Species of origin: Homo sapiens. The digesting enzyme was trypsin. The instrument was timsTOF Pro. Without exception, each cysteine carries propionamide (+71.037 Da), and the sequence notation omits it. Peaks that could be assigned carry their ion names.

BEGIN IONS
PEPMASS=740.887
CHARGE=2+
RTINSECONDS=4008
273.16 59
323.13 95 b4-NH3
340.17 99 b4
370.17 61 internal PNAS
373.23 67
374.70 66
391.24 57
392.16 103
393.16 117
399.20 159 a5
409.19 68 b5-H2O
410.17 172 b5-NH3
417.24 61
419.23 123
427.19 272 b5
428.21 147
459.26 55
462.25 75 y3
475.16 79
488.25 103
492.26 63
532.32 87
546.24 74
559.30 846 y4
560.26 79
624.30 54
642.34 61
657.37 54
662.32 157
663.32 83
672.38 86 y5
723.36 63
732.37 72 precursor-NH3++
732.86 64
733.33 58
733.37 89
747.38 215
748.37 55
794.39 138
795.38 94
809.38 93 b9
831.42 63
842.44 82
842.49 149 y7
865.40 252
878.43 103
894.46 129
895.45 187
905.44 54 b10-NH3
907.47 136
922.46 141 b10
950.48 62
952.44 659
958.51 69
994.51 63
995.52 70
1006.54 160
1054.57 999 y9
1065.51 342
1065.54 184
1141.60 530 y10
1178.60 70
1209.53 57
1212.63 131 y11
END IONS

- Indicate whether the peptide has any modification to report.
  Modifications to report: none.

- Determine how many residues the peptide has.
  14 amino acid residues.

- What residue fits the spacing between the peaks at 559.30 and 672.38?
  That is a gap of 113.08, so it matches leucine or isoleucine (L/I) (residue mass 113.08).

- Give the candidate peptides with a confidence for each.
  GPNASPDGLIPWTR (confidence 0.99)

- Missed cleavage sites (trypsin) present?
  No missed cleavages.

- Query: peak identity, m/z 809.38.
  For m/z 809.38, the assignment is b9: the first 9 residues (GPNASPDGL), charge 1+.

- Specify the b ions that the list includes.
  b4, b5, b9 and b10.